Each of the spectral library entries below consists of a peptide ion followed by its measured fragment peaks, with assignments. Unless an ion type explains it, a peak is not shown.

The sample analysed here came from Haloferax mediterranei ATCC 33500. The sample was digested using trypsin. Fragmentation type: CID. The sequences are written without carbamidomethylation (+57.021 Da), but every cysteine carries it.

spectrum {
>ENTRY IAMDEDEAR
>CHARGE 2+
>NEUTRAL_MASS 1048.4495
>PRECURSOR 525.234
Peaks
86.095[100.0] imm(L/I)
104.053[7.0] imm(M)
157.131[33.0] a2
158.092[11.4] y1-17
175.120[13.0] y1
185.128[33.5] b2
245.074[3.5] int DE
246.154[13.4] y2
360.102[1.1] int DED
431.196[2.0] b4
433.170[12.7] y7(2+)
468.690[13.0] y8(2+)
490.218[4.0] y4
619.267[15.7] y5
734.294[20.5] y6
865.334[48.2] y7
936.368[20.2] y8
}
Confidence in the match: 99%

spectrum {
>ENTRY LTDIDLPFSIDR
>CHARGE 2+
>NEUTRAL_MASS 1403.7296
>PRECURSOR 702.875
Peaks
70.065[5.8] imm(P)
86.096[100.0] imm(L/I)
175.119[7.7] y1
187.146[30.8] a2
197.128[23.4] b2-18
215.139[24.0] b2
229.116[4.2] int DI
312.156[20.4] b3-18
330.164[27.9] b3
403.229[5.2] y3
445.194[10.2] int TDID
558.275[21.2] b5
595.801[5.5] y10(2+)
646.331[13.8] y11(2+)
671.363[9.6] b6
734.382[76.4] y6
829.453[5.9] y7-18
847.464[4.7] y7
962.494[28.1] y8
1190.594[6.4] y10
}
Confidence in the match: 99%

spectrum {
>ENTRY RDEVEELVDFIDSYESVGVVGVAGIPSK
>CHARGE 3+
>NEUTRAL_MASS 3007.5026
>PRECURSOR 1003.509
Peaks
70.064[3.6] imm(P)
72.080[6.1] imm(V)
86.095[11.9] imm(L/I)
120.079[6.1] imm(F)
130.086[3.8] y1-17
136.073[9.5] imm(Y)
203.068[3.5] int DS
234.144[5.4] y2
244.128[4.5] int SVG
293.111[4.9] int YE
313.188[5.5] y3-18
331.197[100.0] y3
444.282[13.6] y4
495.175[3.2] int DSYE
501.307[4.8] y5
534.743[4.6] b9-17(2+)
572.345[3.7] y6
616.791[12.3] b10(2+)
629.290[4.7] b5
653.402[3.5] y7-18
671.408[5.3] y7
728.429[15.7] y8
758.330[6.2] b6
774.354[5.5] b13(2+)
827.500[14.9] y9
846.887[11.3] b14-18(2+)
871.413[3.2] b7
920.415[4.2] b15(2+)
926.573[6.2] y10
970.490[7.5] b8
983.586[26.7] y11
1085.506[7.4] b9
1169.672[7.2] y13
1283.106[5.7] b24(2+)
1298.723[4.0] y14
1345.663[4.6] b11
1663.827[5.5] y17
}
Confidence in the match: 99%